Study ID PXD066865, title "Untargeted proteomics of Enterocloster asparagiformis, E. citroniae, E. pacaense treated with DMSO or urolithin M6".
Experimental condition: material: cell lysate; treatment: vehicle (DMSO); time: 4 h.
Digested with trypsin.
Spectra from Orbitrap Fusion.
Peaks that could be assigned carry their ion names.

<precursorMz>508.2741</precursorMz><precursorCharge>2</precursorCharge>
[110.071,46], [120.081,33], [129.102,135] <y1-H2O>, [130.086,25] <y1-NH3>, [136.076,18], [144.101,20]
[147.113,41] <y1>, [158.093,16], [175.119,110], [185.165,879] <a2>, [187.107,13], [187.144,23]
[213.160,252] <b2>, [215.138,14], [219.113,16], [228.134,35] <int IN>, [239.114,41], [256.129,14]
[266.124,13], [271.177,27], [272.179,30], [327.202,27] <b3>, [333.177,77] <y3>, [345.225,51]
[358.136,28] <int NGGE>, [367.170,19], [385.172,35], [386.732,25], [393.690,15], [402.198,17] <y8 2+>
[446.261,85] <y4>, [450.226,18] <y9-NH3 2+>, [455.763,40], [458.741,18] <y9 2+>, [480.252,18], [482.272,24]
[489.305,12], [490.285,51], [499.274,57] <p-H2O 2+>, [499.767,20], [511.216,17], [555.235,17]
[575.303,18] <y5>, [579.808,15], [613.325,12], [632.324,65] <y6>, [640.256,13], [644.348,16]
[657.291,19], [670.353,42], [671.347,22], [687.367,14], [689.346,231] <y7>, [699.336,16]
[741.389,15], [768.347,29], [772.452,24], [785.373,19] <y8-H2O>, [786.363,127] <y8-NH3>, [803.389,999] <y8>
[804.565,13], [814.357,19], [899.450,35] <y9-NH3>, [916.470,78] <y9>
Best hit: VINGGELGEK, probability 99%
Calculated mass: 1014.5346 Da
Precursor error: -0.9 ppm
Intensity explained: 76%
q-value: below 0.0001
Protein: Pyruvate kinase (pyk, A0ABV1D8B3)
Protein positions: 145-154